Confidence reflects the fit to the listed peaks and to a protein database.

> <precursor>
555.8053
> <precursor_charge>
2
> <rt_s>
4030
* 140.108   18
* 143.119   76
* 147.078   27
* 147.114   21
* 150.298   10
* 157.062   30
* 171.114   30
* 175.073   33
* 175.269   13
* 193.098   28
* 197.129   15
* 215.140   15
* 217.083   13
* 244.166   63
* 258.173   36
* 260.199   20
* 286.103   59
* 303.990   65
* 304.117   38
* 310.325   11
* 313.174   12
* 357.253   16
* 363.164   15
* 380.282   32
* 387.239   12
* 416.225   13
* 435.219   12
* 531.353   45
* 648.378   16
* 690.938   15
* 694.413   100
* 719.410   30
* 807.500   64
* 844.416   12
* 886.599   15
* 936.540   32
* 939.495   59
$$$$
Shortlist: {"SSELYSALIK": "confident, 99%"}
Modifications: none; Theoretical neutral mass: 1109.5968 Da; Mass error: -0.7 ppm; Matched intensity: 43%; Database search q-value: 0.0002; Protein match: CAAX prenyl protease (zmpste24, Q802Z1); Location: 421-430; Taxon: Danio rerio
Explained peaks:
- 147.078: a2+
- 147.114: y1+
- 157.062: b2-H2O+
- 175.073: b2+
- 217.083: internal SE
- 260.199: y2+
- 286.103: b3-H2O+
- 304.117: b3+
- 531.353: y5+
- 694.413: y6+
- 807.500: y7+
- 936.540: y8+

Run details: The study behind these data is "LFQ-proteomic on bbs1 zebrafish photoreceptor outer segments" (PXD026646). The sample was sourced from Danio rerio. Experimental condition: material: photoreceptor outer segments (retina); genotype: bbs1 knockout; time: adult, 5 months; extract: sucrose gradient enriched outer segments. Peptides were produced with trypsin as the protease. Instrument and fragmentation method: Q Exactive HF, HCD.